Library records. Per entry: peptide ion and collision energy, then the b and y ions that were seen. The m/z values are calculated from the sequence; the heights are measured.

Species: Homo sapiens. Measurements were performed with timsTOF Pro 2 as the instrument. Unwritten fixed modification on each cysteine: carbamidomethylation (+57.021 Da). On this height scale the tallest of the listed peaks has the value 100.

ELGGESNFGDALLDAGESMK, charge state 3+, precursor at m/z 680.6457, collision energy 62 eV
243.1339;44% b2
365.1853;10% y3
425.7024;38% y8²⁺
486.2195;37% b5
551.2494;53% y5
573.2515;42% b6
622.2865;100% y6
687.2944;38% b7
737.3134;51% y7
850.3975;80% y8
1006.4113;45% b10
1034.5187;24% y10
1077.4484;10% b11
1190.5323;45% b12
1353.6355;8% y13

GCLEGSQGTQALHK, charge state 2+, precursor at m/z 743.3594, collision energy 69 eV
218.0594;53% b2
284.1717;64% y2
331.1435;16% b3
397.2558;42% y3
460.1860;15% b4
468.2929;22% y4
517.2075;17% b5
596.3515;15% y5
697.3992;30% y6
754.4206;100% y7
882.4792;9% y8
890.3672;15% b9
969.5112;6% y9
1026.5327;65% y10
1089.4629;10% b11
1155.5753;45% y11
1268.6593;20% y12

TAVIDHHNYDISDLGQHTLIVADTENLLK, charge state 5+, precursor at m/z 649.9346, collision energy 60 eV
173.0921;81% b2
187.1441;50% y3²⁺
260.1969;50% y2
272.1605;38% b3
373.2809;51% y3
487.3239;42% y4
500.2715;28% b5
526.2514;61% b9²⁺
583.7649;61% b10²⁺
616.3665;96% y5
637.3304;31% b6
640.3069;19% b11²⁺
717.4141;66% y6
741.3364;64% b13²⁺
774.3893;63% b7
832.4411;100% y7
888.4323;18% b8
890.4185;69% b16²⁺
903.4782;71% y8
1002.5466;20% y9
1051.4956;33% b9
1166.5225;43% b10
1228.7147;31% y11
1315.6459;31% b24²⁺
1329.7625;22% y12
1366.6385;20% b12
1594.7496;18% b14
1779.8297;10% b16

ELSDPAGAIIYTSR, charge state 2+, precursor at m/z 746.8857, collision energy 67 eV
175.1190;8% y1
243.1339;13% b2
262.1510;6% y2
330.1660;11% b3
363.1987;26% y3
445.1929;13% b4
526.2620;32% y4
542.2457;7% b5
613.2828;8% b6
639.3461;60% y5
670.3043;8% b7
741.3414;8% b8
752.4301;38% y6
823.4672;8% y7
880.4887;58% y8
951.5258;53% y9
967.5095;8% b10
1048.5786;100% y10
1163.6055;7% y11
1250.6376;20% y12
1363.7216;5% y13

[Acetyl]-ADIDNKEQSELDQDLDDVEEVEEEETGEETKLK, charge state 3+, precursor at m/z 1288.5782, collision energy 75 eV
229.0819;35% b2
260.1969;86% y2
342.1660;67% b3
350.1690;40% b6²⁺
388.2918;14% y3
453.2505;35% y8²⁺
457.1929;24% b4
478.7196;24% b8²⁺
489.3395;47% y4
571.2358;19% b5
618.3821;73% y5
646.8145;30% y11²⁺
699.3308;35% b6
700.8124;25% b12²⁺
711.3358;27% y12²⁺
747.4247;18% y6
760.8699;15% y13²⁺
804.4462;65% y7
822.3552;26% b14²⁺
825.3912;4% y14²⁺
828.3734;77% b7
889.9125;25% y15²⁺
905.4938;15% y8
939.4468;24% y16²⁺
956.4319;100% b8
996.9602;30% y17²⁺
1034.5364;57% y9
1043.4584;54% b18²⁺
1043.4640;45% b9
1054.4736;8% y18²⁺
1111.0157;25% y19²⁺
1163.5790;30% y10
1168.5292;22% y20²⁺
1172.5010;23% b20²⁺
1172.5066;34% b10
1232.5585;22% y21²⁺
1285.5907;21% b11
1286.5565;20% b22²⁺
1292.6216;9% y11
1346.6140;21% y23²⁺
1400.6176;28% b12
1411.1353;28% y24²⁺
1415.5991;9% b24²⁺
1421.6642;16% y12
1454.6512;24% y25²⁺
1518.6805;8% y26²⁺
1520.7327;9% y13
1528.6761;22% b13
1530.6442;11% b26²⁺
1623.6763;22% b28²⁺
1643.7031;14% b14
1649.7753;17% y14
1756.7872;11% b15
1761.7843;5% y30²⁺
1778.8179;26% y15
1871.8141;19% b16
1875.8398;20% y32²⁺
1877.8862;22% y16
1986.8411;4% b17
1992.9132;11% y17

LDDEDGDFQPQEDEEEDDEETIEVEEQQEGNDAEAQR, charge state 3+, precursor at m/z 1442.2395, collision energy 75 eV
175.1190;69% y1
303.1775;57% y2
374.2146;67% y3
473.1878;68% b4
503.2572;71% y4
574.2944;59% y5
588.2148;45% b5
689.3213;36% y6
752.3190;57% y13²⁺
760.2632;55% b7
803.3642;71% y7
860.3857;94% y8
866.3745;39% y15²⁺
907.3316;76% b8
989.4283;58% y9
1035.3901;77% b9
1037.9617;63% y18²⁺
1117.4868;32% y10
1245.5454;49% y11
1346.5525;100% y23²⁺
1374.5880;35% y12
1389.5441;57% b12
1468.5873;55% y25²⁺
1503.6306;22% y13
1602.6990;56% y14
1633.6136;12% b14
1645.6642;21% y28²⁺
1731.7416;32% y15

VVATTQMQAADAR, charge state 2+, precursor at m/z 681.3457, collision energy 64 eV
175.1190;26% y1
199.1441;35% b2
246.1561;100% y2
503.2572;15% y5
631.3158;24% y6
762.3563;35% y7
890.4149;34% y8
991.4626;26% y9
1001.5084;30% b10
1092.5103;19% y10
1163.5474;40% y11

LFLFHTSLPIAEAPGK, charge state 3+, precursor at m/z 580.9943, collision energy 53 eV
204.1343;73% y2
261.1598;61% b2
301.1870;66% y3
372.2242;8% y4
501.2668;67% y5
521.3123;62% b4
572.3038;50% y6
658.3712;79% b5
685.3879;68% y7
846.4509;100% b7
1169.6718;44% b10

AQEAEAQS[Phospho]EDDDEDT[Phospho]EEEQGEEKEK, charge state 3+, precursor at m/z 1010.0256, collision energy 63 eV
200.1030;49% b2
276.1554;30% y2
329.1456;98% b3
400.1827;33% b4
404.2504;46% y3
424.2114;59% y7²⁺
488.7327;39% y8²⁺
529.2253;50% b5
533.2930;77% y4
553.2540;41% y9²⁺
600.2624;52% b6
617.7753;43% y10²⁺
662.3356;37% y5
708.2823;26% y11²⁺
719.3570;100% y6
728.3210;44% b7
765.7958;38% y12²⁺
830.3171;44% y13²⁺
847.4156;33% y7
887.8306;34% y14²⁺
895.3193;24% b8
945.3441;83% y15²⁺
976.4582;62% y8
1002.8575;94% y16²⁺
1024.3619;54% b9
1067.3788;64% y17²⁺
1105.5007;44% y9
1139.3889;27% b10
1150.8779;56% y18²⁺
1214.9072;31% y19²⁺
1234.5433;61% y10
1250.4258;14% y20²⁺
1314.9471;34% y21²⁺
1350.4657;44% y22²⁺
1369.4427;14% b12
1414.9869;25% y23²⁺
1415.5574;14% y11
1530.5844;18% y12
1613.5123;30% b14
1774.6538;18% y14
1889.6808;34% y15

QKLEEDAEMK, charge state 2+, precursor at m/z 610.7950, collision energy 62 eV
257.1608;26% b2
278.1533;88% y2
370.2449;44% b3
407.1959;32% y3
478.2330;66% y4
499.2875;18% b4
593.2599;55% y5
628.3301;24% b5
722.3026;94% y6
814.3941;14% b7
851.3452;53% y7
943.4367;13% b8
964.4292;100% y8
1074.4772;19% b9
1092.5242;24% y9

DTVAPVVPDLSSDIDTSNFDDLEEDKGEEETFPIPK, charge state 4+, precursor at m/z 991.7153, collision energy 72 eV
217.0819;32% b2
244.1656;100% y2
301.1891;46% y5²⁺
316.1503;56% b3
387.1874;69% b4
454.3024;22% y4
484.2402;37% b5
583.3086;37% b6
601.3708;18% y5
682.3770;59% b7
831.4611;30% y7
894.4567;24% b9
938.4465;29% y16²⁺
995.9600;36% y17²⁺
1094.5729;37% b11
1146.5677;31% y10
1170.0317;28% y20²⁺
1278.0690;41% y22²⁺
1389.6897;7% y12
1392.1245;24% y24²⁺
1435.6405;44% y25²⁺
1518.7322;61% y13
1641.7384;7% y29²⁺
1647.7748;7% y14

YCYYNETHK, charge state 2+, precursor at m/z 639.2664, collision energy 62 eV
284.1717;55% y2
385.2194;65% y3
628.3049;39% y5
791.3682;66% y6
954.4316;100% y7
1114.4623;29% y8

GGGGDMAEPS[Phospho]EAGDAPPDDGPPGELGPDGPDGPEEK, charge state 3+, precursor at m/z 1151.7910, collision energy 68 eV
172.0717;16% b3
276.1554;29% y2
344.1201;16% b5
386.1796;23% y7²⁺
405.1980;22% y3
475.1606;17% b6
502.2508;35% y4
520.7302;27% y10²⁺
546.1977;38% b7
549.2409;36% y11²⁺
559.2722;49% y5
605.7830;20% y12²⁺
670.3043;32% y13²⁺
674.2991;14% y6
675.2403;98% b8
747.3414;9% y15²⁺
771.3519;67% y7
795.8677;52% y16²⁺
824.3785;19% y17²⁺
828.3734;33% y8
881.8920;19% y18²⁺
939.2914;18% b10
943.4003;8% y9
987.9318;16% y20²⁺
1036.4581;100% y21²⁺
1040.4531;22% y10
1071.9767;19% y22²⁺
1097.4746;13% y11
1129.4902;17% y23²⁺
1139.3711;3% b12
1158.0010;26% y24²⁺
1193.5195;39% y25²⁺
1196.3926;16% b13
1210.5586;18% y12
1311.4196;4% b14
1339.6012;23% y13
1382.4567;30% b15
1390.0664;40% y28²⁺
1396.6227;6% y14
1454.5876;18% y29²⁺
1479.5094;18% b16
1490.1062;8% y30²⁺
1493.6754;9% y15
1647.7496;9% y17
1691.5891;18% b18
1762.7766;12% y18
1806.6161;14% b19
1863.6375;7% b20

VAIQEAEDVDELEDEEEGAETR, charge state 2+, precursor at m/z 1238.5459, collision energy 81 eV
175.1190;30% y1
276.1666;44% y2
284.1969;19% b3
405.2092;62% y3
412.2554;38% b4
476.2463;44% y4
533.2678;90% y5
541.2980;41% b5
612.3351;100% b6
662.3104;77% y6
741.3777;45% b7
791.3530;34% y7
856.4047;14% b8
920.3956;61% y8
955.4731;99% b9
1035.4225;56% y9
1070.5000;19% b10
1164.4651;53% y10
1199.5426;19% b11
1277.5492;27% y11
1312.6267;17% b12
1406.5918;30% y12
1441.6693;25% b13
1521.6188;35% y13
1620.6871;48% y14
1735.7141;25% y15
1814.7814;33% b16
1864.7567;25% y16
1935.7938;39% y17
1943.8240;30% b17